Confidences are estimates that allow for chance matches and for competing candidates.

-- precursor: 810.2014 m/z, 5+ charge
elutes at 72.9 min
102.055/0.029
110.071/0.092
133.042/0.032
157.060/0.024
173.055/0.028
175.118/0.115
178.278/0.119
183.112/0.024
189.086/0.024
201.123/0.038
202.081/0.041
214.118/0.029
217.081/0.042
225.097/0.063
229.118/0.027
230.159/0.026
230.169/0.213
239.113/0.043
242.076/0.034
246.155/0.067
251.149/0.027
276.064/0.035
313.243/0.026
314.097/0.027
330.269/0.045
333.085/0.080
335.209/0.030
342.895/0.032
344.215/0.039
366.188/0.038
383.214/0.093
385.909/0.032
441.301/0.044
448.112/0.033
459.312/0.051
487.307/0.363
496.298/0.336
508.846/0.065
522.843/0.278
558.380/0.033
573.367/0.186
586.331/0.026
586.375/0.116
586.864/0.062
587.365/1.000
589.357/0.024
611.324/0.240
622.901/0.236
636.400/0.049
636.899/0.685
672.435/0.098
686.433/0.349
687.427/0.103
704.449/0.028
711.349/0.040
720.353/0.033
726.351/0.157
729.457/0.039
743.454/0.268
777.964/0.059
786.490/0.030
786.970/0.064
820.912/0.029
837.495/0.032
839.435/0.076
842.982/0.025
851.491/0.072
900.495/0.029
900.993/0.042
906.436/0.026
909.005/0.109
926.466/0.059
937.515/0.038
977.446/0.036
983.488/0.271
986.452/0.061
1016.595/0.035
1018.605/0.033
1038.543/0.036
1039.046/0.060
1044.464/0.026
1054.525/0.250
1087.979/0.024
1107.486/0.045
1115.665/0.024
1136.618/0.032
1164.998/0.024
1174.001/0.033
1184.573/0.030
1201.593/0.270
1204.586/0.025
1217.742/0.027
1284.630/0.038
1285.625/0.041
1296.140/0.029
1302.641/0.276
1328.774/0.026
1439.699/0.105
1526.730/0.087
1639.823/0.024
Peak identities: 175.118 (y1 +R); 246.155 (y2 +A); 383.214 (y3 +H); 496.298 (y4 +L); 611.324 (y5 +D); 726.351 (y6 +D); 839.435 (y7 +L); 926.466 (y8 +S); 983.488 (y9 +G); 1054.525 (y10 +A); 1201.593 (y11 +F); 1302.641 (y12 +T); 1439.699 (y13 +H); 720.353 (y13++); 1526.730 (y14 +S); 1639.823 (y15 +L); 906.436 (y17++ +GD); 986.452 (y18++ +C(cam)); 487.307 (b2 +K(tmt)E); 586.375 (b3 +V); 687.427 (b4 +T); 344.215 (b4++); 522.843 (b5++ +K(tmt)); 587.365 (b6++ +E); 636.899 (b7++ +V); 686.433 (b8++ +V); 743.454 (b9++ +N); 786.970 (b10++ +S); 851.491 (b11++ +E); 909.005 (b12++ +D); 937.515 (b13++ +G); 1038.543 (b15++ +SD); 1204.586 (b18++ +C(cam)GD); 1184.573 (b29+++); 366.188 (y3-NH3); 1284.630 (y12-H2O); 1285.625 (y12-NH3); 711.349 (y13-H2O++); 977.446 (y18-H2O++); 1107.486 (y21-NH3++); 1164.998 (y22-NH3++); 335.209 (b4-H2O++); 777.964 (b10-H2O++); 842.982 (b11-NH3++); 900.495 (b12-NH3++); 1296.140 (b20-NH3++); 330.269 (a1); 459.312 (a2); 558.380 (a3); 173.055 (internal DG); 183.112 (internal VT-H2O); 189.086 (internal SE-CO); 201.123 (internal VT); 202.081 (internal NS); 214.118 (internal VN); 217.081 (internal SE); 225.097 (internal SH); 229.118 (internal EV); 239.113 (internal HT); 251.149 (internal LH); 276.064 (internal DC(cam)); 333.085 (internal DC(cam)G); 448.112 (internal DC(cam)GD); 102.055 (imm(E)); 110.071 (imm(H)); 133.042 (imm(C(cam))); 230.169 (intact tag); 900.993 (b12-NH3++ M+1); 1039.046 (b15++ M+1)
Best hit: K(tmt)EVTK(tmt)EVVNSEDGSDC(cam)GDLSHTFAGSLDDLHAR
Assignment confidence: 55%
Other contenders: (tmt)-KEVTK(tmt)EVVNSEDGSDC(cam)GDLSHTFAGSLDDLHAR, 40%
The doubt is over which residue is modified.
Neutral mass: 4045.971 Da

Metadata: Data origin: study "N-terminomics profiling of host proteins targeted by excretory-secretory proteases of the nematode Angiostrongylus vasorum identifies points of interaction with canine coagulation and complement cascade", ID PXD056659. Species listed for the study: Canis lupus familiaris and Angiostrongylus vasorum. The sample: material: plasma (citrate); health: healthy; tmt channels: Angiostrongylus vasorum ESP-treated and PBS control, 5 dogs each; extract: post-polymer N-terminal peptides (TAILS). The proteins underwent trypsin digestion. The instrument was Orbitrap Fusion Lumos, and the fragmentation method was HCD.